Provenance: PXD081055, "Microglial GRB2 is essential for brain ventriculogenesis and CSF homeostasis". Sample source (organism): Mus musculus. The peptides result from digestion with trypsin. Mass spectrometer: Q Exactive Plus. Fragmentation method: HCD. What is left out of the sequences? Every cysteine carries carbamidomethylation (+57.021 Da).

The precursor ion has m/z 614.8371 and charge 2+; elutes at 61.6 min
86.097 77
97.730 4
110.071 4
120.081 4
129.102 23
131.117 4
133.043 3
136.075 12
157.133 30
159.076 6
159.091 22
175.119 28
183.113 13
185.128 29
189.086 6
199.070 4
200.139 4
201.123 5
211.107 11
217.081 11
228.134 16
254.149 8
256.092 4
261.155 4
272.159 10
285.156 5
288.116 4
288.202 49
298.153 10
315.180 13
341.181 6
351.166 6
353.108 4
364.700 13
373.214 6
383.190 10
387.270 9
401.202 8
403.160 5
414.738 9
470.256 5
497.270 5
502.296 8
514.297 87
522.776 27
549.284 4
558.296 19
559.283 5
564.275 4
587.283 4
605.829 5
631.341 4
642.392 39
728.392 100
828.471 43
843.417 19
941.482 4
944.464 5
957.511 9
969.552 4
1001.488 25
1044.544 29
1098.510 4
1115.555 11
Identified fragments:
86.10 → imm. L/I
157.13 → a2
159.08 → int. AS
159.09 → imm. W
175.12 → y1
185.13 → b2
189.09 → int. SE-CO
199.07 → int. SE-H2O
217.08 → int. SE
254.15 → b3-H2O
272.16 → b3
288.12 → int. ASE
288.20 → y2
315.18 → int. WK
383.19 → b4-H2O
401.20 → b4
403.16 → int. SEW
414.74 → y6 2+
470.26 → y7-H2O 2+
497.27 → y4-NH3
514.30 → y4
522.78 → y8 2+
549.28 → y9-H2O 2+
558.30 → y9 2+
559.28 → a5
587.28 → b5
605.83 → parent-H2O 2+
642.39 → y5
828.47 → y6
957.51 → y7
1044.54 → y8
Peptide: LASEWKPEIR
How sure: very high, 99%
Error: -1.2 ppm | Matched intensity: 63% | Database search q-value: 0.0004 | Protein's organism: Mus musculus | Precursor neutral mass: 1227.660 Da | Peptide ends: one end was not made by the enzyme | Order not fixed by the main ion series: P7-E8